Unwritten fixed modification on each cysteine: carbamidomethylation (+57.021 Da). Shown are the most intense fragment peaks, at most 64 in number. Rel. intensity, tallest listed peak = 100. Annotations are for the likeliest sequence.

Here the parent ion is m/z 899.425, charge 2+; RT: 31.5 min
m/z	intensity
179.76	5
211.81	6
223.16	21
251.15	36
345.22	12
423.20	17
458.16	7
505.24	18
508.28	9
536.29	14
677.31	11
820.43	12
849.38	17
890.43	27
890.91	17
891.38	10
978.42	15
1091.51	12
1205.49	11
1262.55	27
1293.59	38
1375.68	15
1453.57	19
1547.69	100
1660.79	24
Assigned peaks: 1547.69 y15+, 1293.59 b13+, 251.15 b2+, 890.43 parent-H2O++, 1262.55 y12+, 1660.79 y16+, 223.16 a2+, 505.24 y4+, 890.91 parent-NH3++, 423.20 b4+, 849.38 y8+, 978.42 y9+, 536.29 b5+, 345.22 y3+, 1091.51 y10+, 820.43 b8+
Possible peptides:
#1 HLGDLGNIEATGDCPTK - 99%
PTMs: only the fixed ones
Molecular formula: C74H120N22O28S
Theoretical neutral mass: 1796.8363 Da
Explained intensity: 81%
Cleavages seen: 9 of 16
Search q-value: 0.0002
From protein: Superoxide dismutase [Cu-Zn] (Sod1, P61851)
Stretches of unproven order: G3-D4, G6-N7, A10-D13, P15-K17

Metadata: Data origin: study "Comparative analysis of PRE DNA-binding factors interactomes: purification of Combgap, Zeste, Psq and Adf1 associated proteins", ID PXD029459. Source species: Drosophila melanogaster. Conditions of this sample: strain: S2 cells; material: nuclear extract; extract: immunoprecipitation eluate. The protease here was trypsin. Mass spectrometer used: Orbitrap Fusion Lumos.